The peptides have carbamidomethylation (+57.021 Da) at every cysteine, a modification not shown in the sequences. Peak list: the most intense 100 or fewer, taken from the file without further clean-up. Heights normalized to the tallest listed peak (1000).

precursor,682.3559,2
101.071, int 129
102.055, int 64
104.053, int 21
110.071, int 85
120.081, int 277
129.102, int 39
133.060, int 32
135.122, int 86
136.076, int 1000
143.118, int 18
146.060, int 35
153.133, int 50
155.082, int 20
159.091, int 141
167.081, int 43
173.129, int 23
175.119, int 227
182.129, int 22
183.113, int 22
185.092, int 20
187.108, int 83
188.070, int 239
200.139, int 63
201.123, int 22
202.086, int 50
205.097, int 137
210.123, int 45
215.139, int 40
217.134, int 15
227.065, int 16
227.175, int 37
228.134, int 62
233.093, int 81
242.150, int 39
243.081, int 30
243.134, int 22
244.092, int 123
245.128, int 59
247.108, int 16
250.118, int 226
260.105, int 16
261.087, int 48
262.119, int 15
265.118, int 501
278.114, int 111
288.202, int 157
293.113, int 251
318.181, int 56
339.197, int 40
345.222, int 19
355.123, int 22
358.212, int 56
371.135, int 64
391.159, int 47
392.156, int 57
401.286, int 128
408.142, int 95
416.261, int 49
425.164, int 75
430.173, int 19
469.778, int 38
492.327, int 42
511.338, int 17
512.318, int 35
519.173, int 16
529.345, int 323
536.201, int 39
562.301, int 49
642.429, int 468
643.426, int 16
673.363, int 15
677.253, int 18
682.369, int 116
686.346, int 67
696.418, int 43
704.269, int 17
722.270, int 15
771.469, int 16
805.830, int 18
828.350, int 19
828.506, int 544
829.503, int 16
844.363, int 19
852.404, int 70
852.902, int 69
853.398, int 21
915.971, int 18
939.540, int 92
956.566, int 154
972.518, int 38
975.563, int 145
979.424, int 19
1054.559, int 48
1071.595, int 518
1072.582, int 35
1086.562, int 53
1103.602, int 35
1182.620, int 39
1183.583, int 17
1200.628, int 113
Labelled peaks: 175.119 y1 +R, 288.202 y2 +L, 401.286 y3 +L, 529.345 y4 +Q, 642.429 y5 +L, 828.506 y6 +W, 956.566 y7 +Q, 1071.595 y8 +D, 1200.628 y9 +E, 293.113 b2 +YE, 408.142 b3 +D, 536.201 b4 +Q, 722.270 b5 +W, 511.338 y4-H2O, 512.318 y4-NH3, 939.540 y7-NH3, 1054.559 y8-NH3, 1182.620 y9-H2O, 519.173 b4-NH3, 704.269 b5-H2O, 265.118 a2, 227.175 internal LL, 242.150 internal LQ, 244.092 internal DQ, 430.173 internal DQW, 101.071 Imm-Q, 102.055 Imm-E, 136.076 Imm-Y, 159.091 Imm-W, 829.503 y6 M+1
Proposed peptides:
  YEDQWLQLLR (confidence 0.99)
Modifications: none | Error: +3.0 ppm | Bond coverage: 9 of 9 | Neutral mass: 1362.697 Da | Stretches of unproven order: none

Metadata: The sample was taken from Homo sapiens. Experimental condition: strain: HCA2-hTert; material: primary fibroblasts; genotype: ATG7 knockout; treatment: heavy SILAC labeling (13C6 Arg, 13C6 Lys); time: 4 days of labeling; medium: SILAC MEM with 15% dialyzed FBS; setting: confluent quiescent culture. Fragmentation: HCD.